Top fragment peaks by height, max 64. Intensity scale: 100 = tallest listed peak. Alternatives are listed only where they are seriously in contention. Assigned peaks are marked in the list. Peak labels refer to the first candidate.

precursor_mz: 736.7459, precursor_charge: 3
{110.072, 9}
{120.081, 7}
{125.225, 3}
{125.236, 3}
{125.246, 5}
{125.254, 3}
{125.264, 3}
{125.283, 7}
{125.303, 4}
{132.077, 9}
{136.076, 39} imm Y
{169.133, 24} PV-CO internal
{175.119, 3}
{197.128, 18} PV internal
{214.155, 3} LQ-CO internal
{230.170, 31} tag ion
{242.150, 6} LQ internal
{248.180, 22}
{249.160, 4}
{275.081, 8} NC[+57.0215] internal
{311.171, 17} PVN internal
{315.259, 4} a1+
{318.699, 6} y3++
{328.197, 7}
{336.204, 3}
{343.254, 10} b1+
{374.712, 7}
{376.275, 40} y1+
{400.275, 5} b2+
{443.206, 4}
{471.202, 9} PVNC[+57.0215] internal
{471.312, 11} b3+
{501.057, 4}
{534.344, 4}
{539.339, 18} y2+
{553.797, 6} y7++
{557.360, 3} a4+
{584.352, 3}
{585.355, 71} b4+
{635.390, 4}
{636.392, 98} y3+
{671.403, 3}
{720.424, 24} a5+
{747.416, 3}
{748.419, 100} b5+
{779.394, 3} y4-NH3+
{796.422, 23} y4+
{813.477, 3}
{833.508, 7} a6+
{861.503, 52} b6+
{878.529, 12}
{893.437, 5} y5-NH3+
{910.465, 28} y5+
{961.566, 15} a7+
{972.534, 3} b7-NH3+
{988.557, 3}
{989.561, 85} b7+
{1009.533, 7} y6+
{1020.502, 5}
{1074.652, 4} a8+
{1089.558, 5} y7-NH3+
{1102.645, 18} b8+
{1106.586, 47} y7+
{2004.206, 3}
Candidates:
1. [+229.1629]-LGANYLQIPVNC[+57.0215]PYK[+229.1629] [secure, 99%]
PTMs: a TMT 6/10/11-plex tag on the N-terminus, carbamidomethylation on C12 and a TMT 6/10/11-plex tag on K15; Elemental formula: C96[13C]8H164N22[15N]2O26S; Calculated monoisotopic mass: 2207.2178 Da; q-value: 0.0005; Measured neutral mass: 2207.216 Da; Stretches of unproven order: none

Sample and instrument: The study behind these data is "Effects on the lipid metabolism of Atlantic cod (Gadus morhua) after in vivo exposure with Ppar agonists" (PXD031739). The sample derives from Gadus morhua. Sample conditions: material: liver. The proteins underwent trypsin digestion. These are HCD spectra acquired on Q Exactive.